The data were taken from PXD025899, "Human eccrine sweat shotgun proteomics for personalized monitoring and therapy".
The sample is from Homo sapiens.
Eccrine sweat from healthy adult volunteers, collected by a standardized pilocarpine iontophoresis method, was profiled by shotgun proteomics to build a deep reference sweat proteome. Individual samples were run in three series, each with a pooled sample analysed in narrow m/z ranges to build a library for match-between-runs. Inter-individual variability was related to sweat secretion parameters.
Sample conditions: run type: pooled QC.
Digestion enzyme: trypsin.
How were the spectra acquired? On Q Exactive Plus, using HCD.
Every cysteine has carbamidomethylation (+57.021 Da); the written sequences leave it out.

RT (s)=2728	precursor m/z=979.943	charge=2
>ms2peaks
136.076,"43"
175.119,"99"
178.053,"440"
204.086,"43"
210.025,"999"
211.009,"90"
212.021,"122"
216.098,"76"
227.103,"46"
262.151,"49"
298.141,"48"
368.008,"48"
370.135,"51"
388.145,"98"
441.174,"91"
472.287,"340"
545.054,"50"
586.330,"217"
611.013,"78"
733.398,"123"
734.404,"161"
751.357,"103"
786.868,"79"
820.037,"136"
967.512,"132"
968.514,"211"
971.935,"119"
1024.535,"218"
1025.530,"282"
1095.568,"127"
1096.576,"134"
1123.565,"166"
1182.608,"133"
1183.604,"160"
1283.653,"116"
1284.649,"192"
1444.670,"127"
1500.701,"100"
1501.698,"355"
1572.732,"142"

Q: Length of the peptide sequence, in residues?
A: It contains 19 residues.

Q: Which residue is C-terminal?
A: Arginine, i.e. R.

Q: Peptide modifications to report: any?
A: Negative.

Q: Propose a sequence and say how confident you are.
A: GDNTAGCTSAGPHFNPLSR (secure, 99%)

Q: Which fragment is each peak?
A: {"y1": 175.119, "internal SAG": 216.098, "y2": 262.151, "b4-H2O": 370.135, "b4": 388.145, "b5-H2O": 441.174, "y4": 472.287, "y5": 586.330, "y6": 733.398, "y8": 967.512, "y9": 1024.535, "y10": 1095.568, "y10 isotope": 1096.576, "y11": 1182.608, "y11 isotope": 1183.604, "y12": 1283.653, "y14": 1500.701}

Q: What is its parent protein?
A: Superoxide dismutase [Cu-Zn] (SOD1, P00441), residues 52 to 70.